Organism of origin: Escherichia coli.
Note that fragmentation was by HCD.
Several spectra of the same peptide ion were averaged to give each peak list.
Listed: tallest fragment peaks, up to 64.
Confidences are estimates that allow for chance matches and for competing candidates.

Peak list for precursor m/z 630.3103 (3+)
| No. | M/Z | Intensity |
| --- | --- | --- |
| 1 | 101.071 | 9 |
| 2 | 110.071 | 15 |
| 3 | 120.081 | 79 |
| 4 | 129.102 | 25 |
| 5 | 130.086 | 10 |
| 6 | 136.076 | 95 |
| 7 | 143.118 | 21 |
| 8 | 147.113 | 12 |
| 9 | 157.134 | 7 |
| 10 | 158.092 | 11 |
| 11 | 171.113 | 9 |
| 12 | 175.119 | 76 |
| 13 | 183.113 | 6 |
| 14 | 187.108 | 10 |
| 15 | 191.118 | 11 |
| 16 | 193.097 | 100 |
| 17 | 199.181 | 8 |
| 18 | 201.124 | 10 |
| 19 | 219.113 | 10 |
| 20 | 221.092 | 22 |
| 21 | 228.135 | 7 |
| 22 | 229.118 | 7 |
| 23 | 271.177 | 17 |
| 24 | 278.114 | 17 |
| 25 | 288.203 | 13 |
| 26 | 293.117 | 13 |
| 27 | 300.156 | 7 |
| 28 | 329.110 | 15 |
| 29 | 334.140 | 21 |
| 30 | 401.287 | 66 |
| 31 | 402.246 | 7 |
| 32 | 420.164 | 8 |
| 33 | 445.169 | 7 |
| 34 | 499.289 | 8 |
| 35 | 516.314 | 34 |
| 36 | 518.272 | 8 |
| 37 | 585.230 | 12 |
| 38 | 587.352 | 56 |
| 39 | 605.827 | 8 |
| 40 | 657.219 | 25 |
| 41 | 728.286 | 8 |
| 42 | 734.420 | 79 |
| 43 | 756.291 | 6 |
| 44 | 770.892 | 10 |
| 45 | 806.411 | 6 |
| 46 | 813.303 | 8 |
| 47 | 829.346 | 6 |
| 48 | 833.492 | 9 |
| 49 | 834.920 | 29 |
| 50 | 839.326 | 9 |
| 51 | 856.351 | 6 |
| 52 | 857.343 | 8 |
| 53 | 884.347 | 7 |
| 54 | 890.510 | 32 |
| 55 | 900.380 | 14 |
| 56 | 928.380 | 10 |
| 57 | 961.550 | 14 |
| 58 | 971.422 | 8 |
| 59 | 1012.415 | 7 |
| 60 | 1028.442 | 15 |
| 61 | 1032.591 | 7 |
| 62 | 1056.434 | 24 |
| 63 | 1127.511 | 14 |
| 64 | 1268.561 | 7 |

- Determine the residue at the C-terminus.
  Arginine (R)

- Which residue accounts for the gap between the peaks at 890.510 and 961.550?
  A residue mass of 71.037, that of alanine (A), matches the observed gap of 71.040.

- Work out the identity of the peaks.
  y1 +R = 175.12 | y2 +L = 288.20 | y3 +L = 401.29 | y4 +D = 516.31 | y5 +A = 587.35 | y6 +F = 734.42 | y7 +V = 833.49 | y8 +G = 890.51 | y9 +A = 961.55 | y10 +A = 1032.59 | y15(2+) = 770.89 | y16(2+) +A = 806.41 | y17(2+) +G = 834.92 | b2 +GY = 221.09 | b3 +G = 278.11 | b7 = 657.22 | b8 +V = 756.29 | b9 +T = 857.34 | b10 +A = 928.38 | b12 +AG = 1056.43 | y1-17 = 158.09 | y2-17 = 271.18 | y4-17 = 499.29 | b9-18 = 839.33 | a2 = 193.10 | a9 = 829.35 | a10 = 900.38 | a12 = 1028.44 | int. VT-18 = 183.11 | int. FA-28 = 191.12 | int. VT = 201.12 | int. FA = 219.11 | int. AGV = 228.14 | int. DL = 229.12 | int. ADL = 300.16 | int. FAD = 334.14 | F immonium = 120.08 | Y immonium = 136.08

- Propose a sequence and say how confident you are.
  GYGAGNDVTAAGVFADLLR with a sodium ion in place of a proton (+21.982 Da) (unlocalised)
Reliability: 99%

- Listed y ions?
  y1, y2, y3, y4, y5, y6, y7, y8, y9, y10, y15, y16 and y17.

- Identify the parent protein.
  Bifunctional aspartokinase/homoserine dehydrogenase 1 (thrA, P00561), residues 794 to 812.

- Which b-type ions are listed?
  b2, b3, b7, b8, b9, b10 and b12.